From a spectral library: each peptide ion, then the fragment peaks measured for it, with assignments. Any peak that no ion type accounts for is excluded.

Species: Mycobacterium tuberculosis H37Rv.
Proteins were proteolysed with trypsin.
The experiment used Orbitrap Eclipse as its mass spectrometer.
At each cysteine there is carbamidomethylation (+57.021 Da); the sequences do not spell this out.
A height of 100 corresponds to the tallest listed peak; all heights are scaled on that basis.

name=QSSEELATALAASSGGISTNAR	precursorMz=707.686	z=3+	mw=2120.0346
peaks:
[175.119]=43 y1; [461.246]=24 y4; [548.281]=60 y5; [661.363]=18 y6
[718.385]=50 y7; [745.341]=14 b7; [775.409]=100 y8; [828.377]=32 b8-H2O
[862.440]=70 y9; [899.411]=46 b9-H2O; [917.427]=38 b9; [949.472]=99 y10
[1020.507]=64 y11
Confidence in the match: almost certain, 99%

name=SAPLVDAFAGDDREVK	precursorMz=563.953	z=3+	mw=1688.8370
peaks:
[120.081]=81 imm. F; [129.102]=54 y1-H2O; [130.086]=29 y1-NH3; [131.081]=52 a2
[147.113]=45 y1; [159.077]=41 b2; [246.182]=26 y2; [511.264]=38 y14+++
[511.598]=46 y14+++ isotope; [518.759]=24 y9++; [554.281]=45 y10++; [611.792]=50 y11++
[646.354]=26 y5; [661.326]=100 y12++; [717.869]=40 y13++; [744.359]=23 y6-NH3
[766.397]=28 y14++; [818.404]=78 y7; [889.439]=84 y8; [1036.512]=32 y9
[1107.552]=22 y10; [1222.585]=37 y11
Confidence in the match: almost certain, 99%

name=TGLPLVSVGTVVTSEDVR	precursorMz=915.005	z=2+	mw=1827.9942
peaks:
[175.119]=14 y1; [183.149]=27 internal LP-CO; [211.144]=37 internal LP; [268.167]=5 internal GLP
[272.163]=6 b3; [274.188]=37 y2; [310.213]=26 internal PLV; [341.219]=6 a4
[351.201]=4 b4-H2O; [369.213]=10 b4; [397.245]=8 internal PLVS; [454.303]=9 a5
[482.298]=13 b5; [518.261]=5 y4; [553.370]=11 a6; [563.354]=4 b6-H2O
[581.368]=8 b6; [605.287]=6 y5; [706.341]=16 y6; [779.431]=9 y15++
[805.405]=26 y7; [904.480]=12 y8; [1005.518]=18 y9; [1045.519]=5 y10-NH3
[1062.542]=100 y10; [1161.607]=30 y11; [1230.633]=9 y12-H2O; [1231.607]=7 y12-NH3
[1248.643]=97 y12; [1347.707]=32 y13; [1460.784]=5 y14
Confidence in the match: almost certain, 99%

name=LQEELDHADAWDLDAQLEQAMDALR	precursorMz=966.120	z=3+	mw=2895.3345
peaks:
[159.092]=20 imm. W; [175.119]=23 y1; [200.103]=10 internal AQ; [201.124]=11 internal LD-CO
[225.124]=8 b2-NH3; [229.118]=12 internal LD; [242.150]=26 b2; [258.109]=6 internal QE
[288.203]=7 y2; [302.113]=7 internal WD; [315.131]=7 internal DAQ; [344.146]=12 internal DLD
[354.166]=5 b3-NH3; [359.241]=43 y3; [371.194]=12 b3; [474.267]=22 y4
[578.794]=5 y10-H2O++; [579.297]=6 y10-H2O++ isotope; [605.309]=35 y5; [654.797]=8 b11++
[676.345]=45 y6; [712.310]=25 b12++; [786.391]=7 y7-H2O; [787.378]=14 y7-NH3
[804.404]=49 y7; [826.368]=14 b14++; [861.885]=5 b15++; [865.407]=9 b7
[915.433]=10 y8-H2O; [933.446]=100 y8; [982.456]=6 b17++; [1029.502]=6 y9-NH3
[1046.530]=83 y9; [1051.469]=23 b9; [1122.504]=38 b10; [1156.577]=6 y10-H2O
[1157.571]=14 y10-NH3; [1174.589]=28 y10; [1245.625]=16 y11; [1308.582]=15 b11
[1343.626]=5 y12-NH3; [1360.649]=15 y12; [1423.605]=18 b12
Confidence in the match: almost certain, 99%

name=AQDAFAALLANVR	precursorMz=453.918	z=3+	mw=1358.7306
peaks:
[120.080]=18 imm. F; [157.133]=6 internal AL-CO; [175.118]=14 y1; [183.076]=4 b2-NH3
[185.129]=4 internal AL; [186.086]=5 internal AN; [191.118]=4 internal AF-CO; [200.103]=6 b2
[219.112]=5 internal AF; [257.159]=5 y2-NH3; [274.186]=4 y2; [290.150]=8 internal AFA
[299.171]=4 internal LAN; [315.130]=10 b3; [334.140]=9 internal DAF; [361.188]=5 internal AFAA
[369.142]=4 b4-NH3; [371.204]=7 y3-NH3; [386.167]=6 b4; [388.230]=18 y3
[405.177]=11 internal DAFA; [442.243]=5 y4-NH3; [459.268]=100 y4; [516.207]=8 b5-NH3
[572.353]=91 y5; [587.243]=4 b6-NH3; [604.277]=10 b6; [675.311]=9 b7
[685.437]=26 y6; [756.475]=12 y7; [827.513]=6 y8
Confidence in the match: almost certain, 99%